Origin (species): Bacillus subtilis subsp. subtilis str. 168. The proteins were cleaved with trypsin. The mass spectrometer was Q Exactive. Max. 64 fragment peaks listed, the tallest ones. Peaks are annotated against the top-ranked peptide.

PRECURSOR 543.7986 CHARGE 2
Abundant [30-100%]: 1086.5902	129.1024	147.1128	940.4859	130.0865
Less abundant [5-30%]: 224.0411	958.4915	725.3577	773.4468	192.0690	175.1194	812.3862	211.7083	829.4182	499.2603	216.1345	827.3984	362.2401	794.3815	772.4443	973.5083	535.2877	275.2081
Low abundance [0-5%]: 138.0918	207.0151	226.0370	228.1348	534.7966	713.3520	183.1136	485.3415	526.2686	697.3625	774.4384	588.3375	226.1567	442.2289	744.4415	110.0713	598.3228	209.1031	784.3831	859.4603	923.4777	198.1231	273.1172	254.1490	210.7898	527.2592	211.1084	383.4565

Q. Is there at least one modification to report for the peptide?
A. No, none to report.

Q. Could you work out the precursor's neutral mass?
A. Result 1085.583 Da; calc: (m/z − 1.00728) × 2.

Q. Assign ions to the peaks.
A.
* 147.11 = y1
* 275.21 = y2
* 362.24 = y3
* 588.34 = y5
* 744.44 = y6
* 859.46 = y7
* 973.51 = y8
* 228.13 = b2
* 499.26 = b4
* 725.36 = b6
* 812.39 = b7
* 940.49 = b8
* 129.10 = y1-H2O
* 130.09 = y1-NH3
* 211.11 = b2-NH3
* 794.38 = b7-H2O
* 697.36 = a6
* 534.80 = parent-H2O++
* 535.29 = parent-NH3++
* 1086.59 = parent
* 442.23 = internal PESK

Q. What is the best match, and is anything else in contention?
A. LNDRPESKK
Match confidence: 99%

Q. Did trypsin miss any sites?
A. Cleavage was missed after K8, for a total of 1.

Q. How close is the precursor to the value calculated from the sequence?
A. The m/z calculates to 543.7987, so the error is -0.3 ppm.